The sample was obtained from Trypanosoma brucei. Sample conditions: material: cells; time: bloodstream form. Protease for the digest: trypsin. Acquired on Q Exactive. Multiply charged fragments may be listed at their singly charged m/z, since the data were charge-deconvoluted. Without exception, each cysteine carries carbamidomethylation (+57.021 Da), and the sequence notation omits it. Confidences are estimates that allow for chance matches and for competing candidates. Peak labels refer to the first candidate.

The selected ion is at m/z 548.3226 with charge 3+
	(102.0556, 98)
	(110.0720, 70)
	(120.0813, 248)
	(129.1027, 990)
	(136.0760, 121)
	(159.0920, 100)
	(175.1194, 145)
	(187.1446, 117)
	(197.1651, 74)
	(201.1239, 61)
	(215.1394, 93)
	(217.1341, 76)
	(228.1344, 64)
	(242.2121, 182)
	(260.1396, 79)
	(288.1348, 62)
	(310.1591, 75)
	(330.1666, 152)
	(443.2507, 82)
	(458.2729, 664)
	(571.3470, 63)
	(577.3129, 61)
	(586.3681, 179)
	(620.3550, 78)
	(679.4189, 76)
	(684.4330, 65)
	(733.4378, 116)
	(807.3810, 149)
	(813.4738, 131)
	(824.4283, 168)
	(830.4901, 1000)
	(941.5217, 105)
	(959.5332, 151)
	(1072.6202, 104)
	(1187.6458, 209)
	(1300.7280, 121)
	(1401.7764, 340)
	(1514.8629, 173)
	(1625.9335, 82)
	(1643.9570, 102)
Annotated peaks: [(102.0556, "Imm-E"), (120.0813, "Imm-F"), (175.1194, "y1+"), (187.1446, "internal-LT-CO"), (215.1394, "internal-LT"), (330.1666, "internal-TLD"), (443.2507, "internal-LTLD"), (458.2729, "y4+"), (571.3470, "b5+"), (586.3681, "y5+"), (684.4330, "b6+"), (733.4378, "y6+"), (813.4738, "b7+"), (830.4901, "y7+"), (941.5217, "y8-H2O+"), (959.5332, "y8+"), (1072.6202, "y9+"), (1187.6458, "y10+"), (1300.7280, "y11+"), (1401.7764, "y12+"), (1514.8629, "y13+")]
Match: KLTLDIEPFKPVSR, 0.99
Modified residues: none
Theoretical neutral mass: 1641.9454 Da
Explained intensity: 62%
Source protein: Eukaryotic peptide chain release factor subunit 1 (ERF1, Q9NAX8)
Protein positions: 110-123
Protein's organism: Trypanosoma brucei